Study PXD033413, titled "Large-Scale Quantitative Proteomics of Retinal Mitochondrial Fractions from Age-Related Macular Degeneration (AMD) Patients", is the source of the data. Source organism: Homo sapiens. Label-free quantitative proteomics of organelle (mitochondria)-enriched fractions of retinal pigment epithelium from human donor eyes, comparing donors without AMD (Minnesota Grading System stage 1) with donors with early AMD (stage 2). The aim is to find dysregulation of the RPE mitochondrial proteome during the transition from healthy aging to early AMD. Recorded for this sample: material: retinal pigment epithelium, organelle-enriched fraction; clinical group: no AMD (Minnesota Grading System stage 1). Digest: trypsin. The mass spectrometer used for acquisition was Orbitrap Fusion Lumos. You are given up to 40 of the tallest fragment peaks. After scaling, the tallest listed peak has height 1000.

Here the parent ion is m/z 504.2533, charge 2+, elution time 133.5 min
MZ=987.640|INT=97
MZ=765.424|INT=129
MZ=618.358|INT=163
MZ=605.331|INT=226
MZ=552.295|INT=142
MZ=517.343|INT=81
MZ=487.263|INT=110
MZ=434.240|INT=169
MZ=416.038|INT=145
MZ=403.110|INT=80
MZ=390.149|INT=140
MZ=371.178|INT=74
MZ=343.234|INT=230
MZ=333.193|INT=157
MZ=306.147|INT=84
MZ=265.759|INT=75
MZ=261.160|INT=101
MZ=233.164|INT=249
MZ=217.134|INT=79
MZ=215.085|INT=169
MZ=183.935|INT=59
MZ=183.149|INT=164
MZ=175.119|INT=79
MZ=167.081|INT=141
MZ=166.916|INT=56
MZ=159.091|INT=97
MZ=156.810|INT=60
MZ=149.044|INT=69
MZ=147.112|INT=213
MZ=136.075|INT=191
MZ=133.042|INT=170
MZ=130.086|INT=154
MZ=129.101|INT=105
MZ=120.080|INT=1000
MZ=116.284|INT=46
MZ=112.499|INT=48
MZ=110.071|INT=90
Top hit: [-17.0265]-QMFLATWK
Match confidence: 99%
Elemental formula: C49H70N10O11S | Theoretical neutral mass: 1006.4946 Da | Mass error: -2.6 ppm | Share of listed intensity explained: 54% | Taxon: Homo sapiens | Stretches of unproven order: Q1-M2, L4-A5
Matched peaks:
* 120.080 = imm(F)
* 129.101 = y1-18
* 130.086 = y1-17
* 147.112 = y1
* 159.091 = imm(W)
* 215.085 = a2
* 233.164 = internal FL-28
* 261.160 = internal FL
* 333.193 = y2
* 390.149 = b3
* 434.240 = y3
* 487.263 = y4-18
* 618.358 = y5
* 765.424 = y6